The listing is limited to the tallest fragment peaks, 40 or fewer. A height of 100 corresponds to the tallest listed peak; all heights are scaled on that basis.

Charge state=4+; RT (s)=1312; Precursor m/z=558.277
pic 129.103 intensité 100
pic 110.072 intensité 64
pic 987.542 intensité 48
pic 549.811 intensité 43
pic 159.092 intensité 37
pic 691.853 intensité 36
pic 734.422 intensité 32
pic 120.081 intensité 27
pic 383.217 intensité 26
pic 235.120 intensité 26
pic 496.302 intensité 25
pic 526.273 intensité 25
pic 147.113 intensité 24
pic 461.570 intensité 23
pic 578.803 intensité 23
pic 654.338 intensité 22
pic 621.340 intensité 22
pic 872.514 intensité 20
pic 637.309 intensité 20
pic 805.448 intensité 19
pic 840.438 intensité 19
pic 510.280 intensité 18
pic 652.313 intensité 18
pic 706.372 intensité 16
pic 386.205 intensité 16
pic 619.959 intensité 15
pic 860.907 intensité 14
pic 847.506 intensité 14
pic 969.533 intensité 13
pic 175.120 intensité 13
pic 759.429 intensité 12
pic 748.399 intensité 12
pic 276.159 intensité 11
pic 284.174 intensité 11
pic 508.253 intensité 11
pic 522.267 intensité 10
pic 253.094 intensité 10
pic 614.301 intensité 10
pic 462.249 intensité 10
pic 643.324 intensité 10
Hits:
1. KFPHFYGHFGTAWQNQHK | good, 90%
Modifications: none; Formula: C107H140N30O24; Monoisotopic mass: 2229.0657 Da; Explained intensity: 43%; Backbone bonds with an ion: 7 of 17; Source protein: Hydroxylamine reductase (hcp, A0A0H3A6S9); Location: 303-320; Organism: Nitratidesulfovibrio vulgaris; Stretches of unproven order: K1-F2, F5-W13, N15-Q16
Ions assigned: 110.07 is imm. H, 120.08 is imm. F, 129.10 is y1-H2O, 147.11 is y1, 159.09 is imm. W, 284.17 is y2, 510.28 is b4, 526.27 is y4, 619.96 is y15+++, 637.31 is y5-NH3, 652.31 is y16+++, 654.34 is y5, 860.91 is y14++
Probable second peptide in the scan: LGVDHVILPEHDVATHLAHR/4 at m/z 558.06, with 175.12 is y1, 383.22 is y3, 496.30 is y4, 522.27 is b5, 621.34 is b6, 734.42 is b7, 805.45 is y7, 847.51 is b8

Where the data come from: The study covers Nitratidesulfovibrio vulgaris str. Hildenborough and Methanococcus maripaludis S2. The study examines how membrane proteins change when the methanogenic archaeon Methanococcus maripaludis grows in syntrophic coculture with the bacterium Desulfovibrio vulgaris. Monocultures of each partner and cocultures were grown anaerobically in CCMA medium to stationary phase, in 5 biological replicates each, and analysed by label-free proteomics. The sample: material: whole cells; medium: CCMA medium, anaerobic, 37 °C; time: stationary phase. The proteins had been digested by trypsin. Acquisition: HCD on Orbitrap Exploris 480.